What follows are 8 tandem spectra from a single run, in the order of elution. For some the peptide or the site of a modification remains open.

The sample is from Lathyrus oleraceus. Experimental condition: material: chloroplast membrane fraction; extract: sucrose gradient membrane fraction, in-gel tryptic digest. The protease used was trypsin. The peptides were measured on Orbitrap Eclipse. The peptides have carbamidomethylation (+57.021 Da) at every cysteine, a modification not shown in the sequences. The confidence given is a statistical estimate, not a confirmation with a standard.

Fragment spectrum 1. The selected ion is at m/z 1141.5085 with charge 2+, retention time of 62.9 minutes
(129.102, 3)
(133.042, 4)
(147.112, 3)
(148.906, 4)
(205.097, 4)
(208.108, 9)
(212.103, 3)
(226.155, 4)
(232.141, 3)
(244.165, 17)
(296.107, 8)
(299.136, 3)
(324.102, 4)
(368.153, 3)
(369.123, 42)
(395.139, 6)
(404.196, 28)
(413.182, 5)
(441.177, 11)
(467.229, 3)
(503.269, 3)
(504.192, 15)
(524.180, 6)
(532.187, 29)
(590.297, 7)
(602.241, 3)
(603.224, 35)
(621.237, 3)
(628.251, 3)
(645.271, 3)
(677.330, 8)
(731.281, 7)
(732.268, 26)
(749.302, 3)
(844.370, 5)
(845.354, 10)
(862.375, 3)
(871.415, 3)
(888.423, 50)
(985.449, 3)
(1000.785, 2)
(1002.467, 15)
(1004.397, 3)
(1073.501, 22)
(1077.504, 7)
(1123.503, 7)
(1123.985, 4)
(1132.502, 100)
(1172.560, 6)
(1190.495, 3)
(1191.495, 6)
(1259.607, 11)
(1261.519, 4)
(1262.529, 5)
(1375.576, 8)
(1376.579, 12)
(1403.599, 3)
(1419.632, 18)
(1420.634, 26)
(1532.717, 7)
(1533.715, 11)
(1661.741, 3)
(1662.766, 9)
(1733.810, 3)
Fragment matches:
129.102  y1-H2O
133.042  imm C(cam)
147.112  y1
208.108  b2-H2O
212.103  internal NP
226.155  y2-H2O
244.165  y2
296.107  internal CY-CO
299.136  internal PNS
324.102  internal CY
369.123  b3-NH3
395.139  internal CYA
404.196  y3
503.269  y4
524.180  internal CYAE
532.187  b4-NH3
590.297  y5
602.241  b5-H2O
603.224  b5-NH3
621.237  internal PCYAE
677.330  y6
731.281  b6-H2O
732.268  b6-NH3
844.370  b7-H2O
845.354  b7-NH3
862.375  b7
888.423  y8
985.449  y9-NH3
1002.467  y9
1004.397  b8-H2O
1073.501  y10
1132.502  precursor-NH3²⁺
1172.560  y11
1190.495  b10-H2O
1191.495  b10-H2O 13C
1259.607  y12
1375.576  b12-H2O
1376.579  b12-H2O 13C
1419.632  y13
1420.634  y13 13C
1532.717  y14
1533.715  y14 13C
Possible identities:
- QPCYAEICSVANPNSSVCPK via the M+1 peak (99%)
Molecular formula: C94H149N27O33S3
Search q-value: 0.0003
Order not shown by the fragments: Q1-E6, P13-N14

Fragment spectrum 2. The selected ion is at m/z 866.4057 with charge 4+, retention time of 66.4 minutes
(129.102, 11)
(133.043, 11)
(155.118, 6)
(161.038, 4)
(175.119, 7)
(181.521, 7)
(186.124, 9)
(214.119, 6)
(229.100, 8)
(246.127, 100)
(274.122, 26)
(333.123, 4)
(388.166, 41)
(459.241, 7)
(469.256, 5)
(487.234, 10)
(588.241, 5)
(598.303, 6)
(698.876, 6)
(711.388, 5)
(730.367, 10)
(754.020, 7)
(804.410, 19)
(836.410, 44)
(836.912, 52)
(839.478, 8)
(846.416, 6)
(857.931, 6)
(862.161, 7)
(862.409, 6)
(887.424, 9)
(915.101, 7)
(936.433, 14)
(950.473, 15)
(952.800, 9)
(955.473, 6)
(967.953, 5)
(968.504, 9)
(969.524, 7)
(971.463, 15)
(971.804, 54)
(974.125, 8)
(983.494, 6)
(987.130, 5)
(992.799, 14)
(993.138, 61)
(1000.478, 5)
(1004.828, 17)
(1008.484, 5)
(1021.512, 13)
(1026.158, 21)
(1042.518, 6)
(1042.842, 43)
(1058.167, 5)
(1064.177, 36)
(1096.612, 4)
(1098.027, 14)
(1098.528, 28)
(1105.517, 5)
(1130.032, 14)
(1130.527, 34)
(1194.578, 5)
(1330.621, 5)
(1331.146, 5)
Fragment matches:
133.043  a1
175.119  y1
246.127  a2
274.122  b2
388.166  b3
459.241  a4
469.256  y3
487.234  b4
598.303  y4
711.388  y5
730.367  y11²⁺
804.410  y13-CH4SO²⁺
836.410  y13²⁺
836.912  y13²⁺ 13C
839.478  y6
862.161  precursor-NH3⁴⁺
862.409  precursor-NH3⁴⁺ 13C
936.433  b17-NH3²⁺
992.799  y25³⁺
1096.612  y8
Possible identities:
- CINVGLMGQSKPVEM[Dioxidation]DPDM[Oxidation]SEKEKIEFFR (20%)
- CINVGLM[Dioxidation]GQSKPVEMDPDM[Oxidation]SEKEKIEFFR (15%)
- other (65%)
Same sequence; the site is what is uncertain.

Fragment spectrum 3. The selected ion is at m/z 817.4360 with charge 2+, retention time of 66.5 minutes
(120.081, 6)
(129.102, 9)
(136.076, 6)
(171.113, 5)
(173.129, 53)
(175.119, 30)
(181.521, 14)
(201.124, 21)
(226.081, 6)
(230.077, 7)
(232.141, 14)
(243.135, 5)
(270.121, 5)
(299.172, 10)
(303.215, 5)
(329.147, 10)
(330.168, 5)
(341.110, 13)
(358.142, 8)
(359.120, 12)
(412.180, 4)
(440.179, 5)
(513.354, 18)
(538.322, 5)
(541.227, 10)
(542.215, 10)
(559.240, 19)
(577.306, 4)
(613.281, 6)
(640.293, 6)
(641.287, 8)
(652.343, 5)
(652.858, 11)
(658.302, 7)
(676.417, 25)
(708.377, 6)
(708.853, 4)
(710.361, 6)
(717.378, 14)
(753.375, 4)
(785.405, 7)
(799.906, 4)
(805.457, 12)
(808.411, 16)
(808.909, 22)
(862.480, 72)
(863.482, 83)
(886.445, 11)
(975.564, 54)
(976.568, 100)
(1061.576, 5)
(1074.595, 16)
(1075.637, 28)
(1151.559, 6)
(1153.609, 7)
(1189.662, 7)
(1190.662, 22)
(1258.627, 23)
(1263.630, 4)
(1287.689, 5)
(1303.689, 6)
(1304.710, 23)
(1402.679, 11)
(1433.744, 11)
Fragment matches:
136.076  imm Y
171.113  internal LG
173.129  a2
175.119  y1
201.124  b2
230.077  internal ND
243.135  internal LE
303.215  y2
329.147  internal NDV
330.168  b3
341.110  internal END-H2O
359.120  internal END
513.354  y4
541.227  b5-H2O
542.215  b5-NH3
559.240  b5
640.293  b6-H2O
641.287  b6-NH3
658.302  b6
676.417  y5
753.375  b7-H2O
805.457  y6
808.411  precursor-NH3²⁺
808.909  precursor-NH3²⁺ 13C
862.480  y7
863.482  y7 13C
975.564  y8
976.568  y8 13C
1189.662  y10
1190.662  y10 13C
1303.689  y11
Possible identities:
- SLENDVLGEYPIKR via the M+1 peak (99%)
Molecular formula: C72H117N19O24
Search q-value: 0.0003
Order not shown by the fragments: S1-L2, P11-I12

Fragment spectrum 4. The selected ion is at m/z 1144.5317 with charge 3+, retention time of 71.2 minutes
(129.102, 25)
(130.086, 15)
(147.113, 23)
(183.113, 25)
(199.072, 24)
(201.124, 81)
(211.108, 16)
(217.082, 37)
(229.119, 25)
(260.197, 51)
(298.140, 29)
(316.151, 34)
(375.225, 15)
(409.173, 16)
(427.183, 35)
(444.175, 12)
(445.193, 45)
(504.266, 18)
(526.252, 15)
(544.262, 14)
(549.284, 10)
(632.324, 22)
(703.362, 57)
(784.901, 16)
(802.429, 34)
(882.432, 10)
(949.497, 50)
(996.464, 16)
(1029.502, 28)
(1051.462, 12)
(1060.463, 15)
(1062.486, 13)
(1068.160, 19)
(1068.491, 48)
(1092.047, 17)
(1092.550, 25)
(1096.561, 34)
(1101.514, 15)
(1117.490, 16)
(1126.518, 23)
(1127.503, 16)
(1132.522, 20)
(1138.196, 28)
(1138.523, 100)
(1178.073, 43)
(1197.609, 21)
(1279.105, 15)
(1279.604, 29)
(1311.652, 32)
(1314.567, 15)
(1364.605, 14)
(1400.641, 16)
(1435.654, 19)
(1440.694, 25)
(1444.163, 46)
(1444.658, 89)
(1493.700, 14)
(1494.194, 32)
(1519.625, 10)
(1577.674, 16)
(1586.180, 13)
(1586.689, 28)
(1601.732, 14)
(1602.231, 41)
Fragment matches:
129.102  y1-H2O
130.086  y1-NH3
147.113  y1
199.072  internal SE-H2O
201.124  a2
211.108  b2-H2O
217.082  internal SE
229.119  b2
260.197  y2
298.140  b3-H2O
316.151  b3
375.225  y3
427.183  b4-H2O
444.175  internal AQED
445.193  b4
504.266  y4
526.252  b5-H2O
544.262  b5
632.324  y5
703.362  y6
784.901  y13²⁺
802.429  y7
949.497  y8
1051.462  b19-H2O²⁺
1060.463  b19²⁺
1068.160  y28³⁺
1068.491  y28³⁺ 13C
1092.047  y18²⁺
1092.550  y18²⁺ 13C
1096.561  y9
1117.490  b20²⁺
1138.196  precursor-H2O³⁺
1138.523  precursor-NH3³⁺
1178.073  y20²⁺
1197.609  y10
1279.105  y22²⁺
1279.604  y22²⁺ 13C
1311.652  y11
1364.605  b24²⁺
1400.641  y24²⁺
1435.654  y25-NH3²⁺
1440.694  y12
1444.163  y25²⁺
1444.658  y25²⁺ 13C
1493.700  y26²⁺
1494.194  y26²⁺ 13C
1519.625  b14
1577.674  b28-NH3²⁺
1586.180  b28²⁺
1586.689  b28²⁺ 13C
1601.732  y28²⁺
1602.231  y28²⁺ 13C
Possible identities:
- EVSEVSNESDGDRDLTEKENTFFVAQEDIK via the M+1 peak (99%)
Molecular formula: C144H224N38O59
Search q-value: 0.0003
Order not shown by the fragments: E1-V2, N7-E8, S9-D10, G11-D12, R13-D14, L15-E17

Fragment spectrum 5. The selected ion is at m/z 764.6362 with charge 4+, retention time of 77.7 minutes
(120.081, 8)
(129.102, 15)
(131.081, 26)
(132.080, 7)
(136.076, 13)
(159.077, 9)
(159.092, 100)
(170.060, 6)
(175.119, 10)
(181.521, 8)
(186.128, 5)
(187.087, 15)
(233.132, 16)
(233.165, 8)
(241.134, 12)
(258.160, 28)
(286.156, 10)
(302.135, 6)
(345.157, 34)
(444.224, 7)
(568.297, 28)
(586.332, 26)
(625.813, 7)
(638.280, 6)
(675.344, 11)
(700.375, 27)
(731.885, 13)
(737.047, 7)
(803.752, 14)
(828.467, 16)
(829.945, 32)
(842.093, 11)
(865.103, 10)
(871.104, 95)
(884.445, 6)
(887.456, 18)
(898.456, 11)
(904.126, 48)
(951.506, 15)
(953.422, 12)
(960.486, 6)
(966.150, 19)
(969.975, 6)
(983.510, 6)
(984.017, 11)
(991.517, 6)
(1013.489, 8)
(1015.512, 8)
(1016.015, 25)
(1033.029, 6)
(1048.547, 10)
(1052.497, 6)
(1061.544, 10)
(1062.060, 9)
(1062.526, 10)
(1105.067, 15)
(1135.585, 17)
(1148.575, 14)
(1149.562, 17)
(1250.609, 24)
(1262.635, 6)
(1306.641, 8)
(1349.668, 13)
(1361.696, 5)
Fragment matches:
131.081  a2
136.076  imm Y
159.077  b2
159.092  imm W
175.119  y1
258.160  internal WV-CO
286.156  internal WV
302.135  internal VSD
345.157  b3
444.224  b4
568.297  y10²⁺
586.332  y5
625.813  y11²⁺
675.344  y12²⁺
700.375  y6
731.885  y13²⁺
737.047  y20³⁺
803.752  y22³⁺
828.467  y7
829.945  y15²⁺
842.093  y23³⁺
871.104  y24³⁺
887.456  y16²⁺
904.126  y25³⁺
951.506  y17²⁺
960.486  b18²⁺
966.150  y26³⁺
991.517  y8
1033.029  y18²⁺
1048.547  y9
1061.544  y19²⁺
1105.067  y20²⁺
1135.585  y10
1148.575  y21²⁺
1250.609  y11
1262.635  y23²⁺
1349.668  y12
Possible identities:
- SAWVSDLSSGYKDPVLVDSGYKNPNSIR via the M+1 peak (99%)
Molecular formula: C135H208N36O45
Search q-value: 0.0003
Order not shown by the fragments: S1-A2, P14-V15, P24-I27

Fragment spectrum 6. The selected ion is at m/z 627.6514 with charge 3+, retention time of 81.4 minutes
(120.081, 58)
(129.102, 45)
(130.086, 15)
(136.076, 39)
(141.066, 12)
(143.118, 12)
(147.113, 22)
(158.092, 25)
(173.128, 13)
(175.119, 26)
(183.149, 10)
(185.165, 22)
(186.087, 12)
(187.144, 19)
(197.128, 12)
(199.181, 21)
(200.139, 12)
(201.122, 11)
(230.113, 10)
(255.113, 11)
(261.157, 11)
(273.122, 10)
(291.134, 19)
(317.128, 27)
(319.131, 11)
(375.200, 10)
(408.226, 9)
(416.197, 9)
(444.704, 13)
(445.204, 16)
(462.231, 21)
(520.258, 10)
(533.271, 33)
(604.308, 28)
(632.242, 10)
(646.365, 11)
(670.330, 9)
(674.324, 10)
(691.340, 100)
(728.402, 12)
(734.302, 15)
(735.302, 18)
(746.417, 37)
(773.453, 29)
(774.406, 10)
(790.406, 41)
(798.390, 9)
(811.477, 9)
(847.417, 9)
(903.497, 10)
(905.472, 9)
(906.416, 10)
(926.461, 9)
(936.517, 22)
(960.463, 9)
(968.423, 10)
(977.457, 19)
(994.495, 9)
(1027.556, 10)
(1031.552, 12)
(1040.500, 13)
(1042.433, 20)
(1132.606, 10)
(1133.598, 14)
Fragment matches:
120.081  imm F
129.102  y1-H2O
130.086  y1-NH3
147.113  y1
158.092  a2
173.128  internal VT-CO
186.087  b2
201.122  internal VT
230.113  internal TGA
261.157  y2
273.122  internal ASN
317.128  b3
375.200  y3
445.204  y4-NH3
462.231  y4
533.271  y5
604.308  y6
691.340  y7
790.406  y8
903.497  y9
906.416  b10
977.457  b11
1031.552  y11
1132.606  y12
Possible identities:
- NAMFGGAVTGALVSAASNNK via the M+1 peak (99%)
Molecular formula: C79H130N24O27S
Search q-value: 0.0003
Order not shown by the fragments: N1-A2, F4-V8

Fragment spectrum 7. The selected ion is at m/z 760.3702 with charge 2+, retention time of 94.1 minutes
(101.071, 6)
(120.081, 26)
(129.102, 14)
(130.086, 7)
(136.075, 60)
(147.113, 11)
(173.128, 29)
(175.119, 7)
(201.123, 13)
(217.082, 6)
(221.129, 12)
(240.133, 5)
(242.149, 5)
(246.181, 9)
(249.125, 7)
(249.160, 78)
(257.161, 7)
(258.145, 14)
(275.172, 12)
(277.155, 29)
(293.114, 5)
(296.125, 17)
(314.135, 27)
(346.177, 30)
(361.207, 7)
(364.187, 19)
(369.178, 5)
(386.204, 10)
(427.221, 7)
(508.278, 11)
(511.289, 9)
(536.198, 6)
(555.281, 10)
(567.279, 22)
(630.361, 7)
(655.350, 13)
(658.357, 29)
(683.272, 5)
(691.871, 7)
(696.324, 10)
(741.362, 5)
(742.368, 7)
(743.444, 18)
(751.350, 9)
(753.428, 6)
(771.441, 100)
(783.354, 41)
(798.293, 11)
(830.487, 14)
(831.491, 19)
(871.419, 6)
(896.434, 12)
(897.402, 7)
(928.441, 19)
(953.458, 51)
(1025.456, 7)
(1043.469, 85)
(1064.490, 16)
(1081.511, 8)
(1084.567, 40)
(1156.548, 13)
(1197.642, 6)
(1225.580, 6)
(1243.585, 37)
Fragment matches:
120.081  imm F
129.102  y1-H2O
130.086  y1-NH3
136.075  imm Y
147.113  y1
173.128  internal LS-CO
201.123  internal LS
217.082  internal TD
246.181  y2
249.160  a2
277.155  b2
346.177  b3-H2O
361.207  y3
364.187  b3
508.278  y4
655.350  y5
871.419  y7
928.441  y8
1025.456  y9-H2O
1043.469  y9
1156.548  y10
1225.580  y11-H2O
1243.585  y11
Possible identities:
- YLSIN[Deamidated]GTDFFDVK (99%)
Molecular formula: C71H102N14O23
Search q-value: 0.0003
Order not shown by the fragments: Y1-L2, T7-D8

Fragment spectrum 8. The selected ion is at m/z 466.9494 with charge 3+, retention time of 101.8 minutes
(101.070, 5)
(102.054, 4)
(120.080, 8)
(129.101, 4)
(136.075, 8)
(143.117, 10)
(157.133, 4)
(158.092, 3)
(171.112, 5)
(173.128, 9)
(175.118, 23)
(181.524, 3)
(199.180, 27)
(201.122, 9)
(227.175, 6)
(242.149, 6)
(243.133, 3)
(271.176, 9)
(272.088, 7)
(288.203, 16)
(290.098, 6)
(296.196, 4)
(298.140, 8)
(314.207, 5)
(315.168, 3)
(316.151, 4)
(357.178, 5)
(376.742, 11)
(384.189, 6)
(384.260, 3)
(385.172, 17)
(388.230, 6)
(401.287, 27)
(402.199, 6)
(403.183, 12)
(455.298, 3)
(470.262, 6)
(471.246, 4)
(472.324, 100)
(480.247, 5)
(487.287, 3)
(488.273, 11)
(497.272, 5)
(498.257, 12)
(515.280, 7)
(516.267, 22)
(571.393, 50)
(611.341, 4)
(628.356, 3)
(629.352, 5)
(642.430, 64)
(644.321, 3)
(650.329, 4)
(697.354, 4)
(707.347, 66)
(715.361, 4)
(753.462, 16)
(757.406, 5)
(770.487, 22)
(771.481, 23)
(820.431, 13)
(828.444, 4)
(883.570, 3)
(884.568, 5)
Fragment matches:
101.070  imm Q
143.117  internal AV-CO
158.092  y1-NH3
171.112  internal AV
173.128  a2
175.118  y1
199.180  internal LI-CO
201.122  b2
227.175  internal LI
242.149  internal IQ
271.176  y2-NH3
272.088  internal SN[Deamidated]S-H2O
288.203  y2
290.098  internal SN[Deamidated]S
296.196  internal SLI-H2O
298.140  b3-H2O
314.207  internal SLI
316.151  b3
384.260  y3-NH3
385.172  b4-H2O
401.287  y3
403.183  b4
455.298  y4-NH3
472.324  y4
488.273  a5
498.257  b5-H2O
516.267  b5
571.393  y5
611.341  b6-H2O
629.352  b6
642.430  y6
753.462  y7-NH3
757.406  b7
770.487  y7
828.444  b8
883.570  y8
Possible identities:
- LSN[Deamidated]SLIQAVALLR (98%)
Molecular formula: C62H111N17O19
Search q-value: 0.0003
Order not shown by the fragments: L1-S2